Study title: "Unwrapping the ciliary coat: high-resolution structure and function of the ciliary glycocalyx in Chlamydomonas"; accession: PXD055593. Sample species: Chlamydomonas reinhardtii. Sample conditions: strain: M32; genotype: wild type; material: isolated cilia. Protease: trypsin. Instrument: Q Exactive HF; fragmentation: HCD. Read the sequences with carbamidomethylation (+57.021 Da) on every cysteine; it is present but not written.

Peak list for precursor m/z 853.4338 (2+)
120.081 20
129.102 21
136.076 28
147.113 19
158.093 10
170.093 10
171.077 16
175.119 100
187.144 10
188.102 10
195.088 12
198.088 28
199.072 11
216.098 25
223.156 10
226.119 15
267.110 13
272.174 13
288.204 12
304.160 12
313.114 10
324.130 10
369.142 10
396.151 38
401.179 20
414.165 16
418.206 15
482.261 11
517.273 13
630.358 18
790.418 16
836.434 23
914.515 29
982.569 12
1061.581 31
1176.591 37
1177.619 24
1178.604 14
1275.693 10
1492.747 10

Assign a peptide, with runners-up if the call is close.
1. QSNTVDFGQVLVNER, confident

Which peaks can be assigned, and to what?
120.081 immonium F | 158.093 y1-NH3 | 175.119 y1 | 188.102 a2 | 198.088 b2-H2O | 199.072 b2-NH3 | 216.098 b2 | 304.160 y2 | 313.114 b3-NH3 | 401.179 y3-NH3 | 414.165 b4-NH3 | 418.206 y3 | 517.273 y4 | 630.358 y5 | 914.515 y8 | 1061.581 y9 | 1176.591 y10 | 1275.693 y11

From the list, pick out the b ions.
b2.

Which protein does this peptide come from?
Uncharacterized protein (CHLRE_01g025400v5, A0A2K3E6E5), residues 4001 to 4015.